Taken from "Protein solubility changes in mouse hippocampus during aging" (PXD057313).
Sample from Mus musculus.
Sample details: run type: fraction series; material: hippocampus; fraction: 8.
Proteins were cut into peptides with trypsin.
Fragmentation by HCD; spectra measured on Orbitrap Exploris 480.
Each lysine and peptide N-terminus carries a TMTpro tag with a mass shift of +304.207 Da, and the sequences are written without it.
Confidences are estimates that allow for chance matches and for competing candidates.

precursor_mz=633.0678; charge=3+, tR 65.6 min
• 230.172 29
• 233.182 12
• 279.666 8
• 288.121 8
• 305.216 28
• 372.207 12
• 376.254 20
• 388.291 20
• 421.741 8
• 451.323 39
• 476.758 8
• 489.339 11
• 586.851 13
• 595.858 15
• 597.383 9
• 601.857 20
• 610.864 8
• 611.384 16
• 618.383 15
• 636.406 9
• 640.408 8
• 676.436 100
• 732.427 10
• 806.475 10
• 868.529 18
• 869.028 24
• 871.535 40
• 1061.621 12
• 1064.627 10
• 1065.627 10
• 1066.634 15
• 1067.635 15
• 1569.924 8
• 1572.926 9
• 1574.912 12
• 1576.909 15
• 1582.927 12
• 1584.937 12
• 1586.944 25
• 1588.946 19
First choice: ALENGKPQK
How sure: near certain
Theoretical neutral mass: 1896.1614 Da
Precursor mass error: +10.6 ppm
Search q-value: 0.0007
Protein: Very long chain fatty acid elongase 4 (Elovl4, Q9EQC4)
Fragment annotation: 451.323 [y1+] | 676.436 [y3+] | 640.408 [y6++] | 376.254 [b1+] | 489.339 [b2+] | 618.383 [b3+] | 732.427 [b4+] | 611.384 [b6++] | 305.216 [cleaved tag]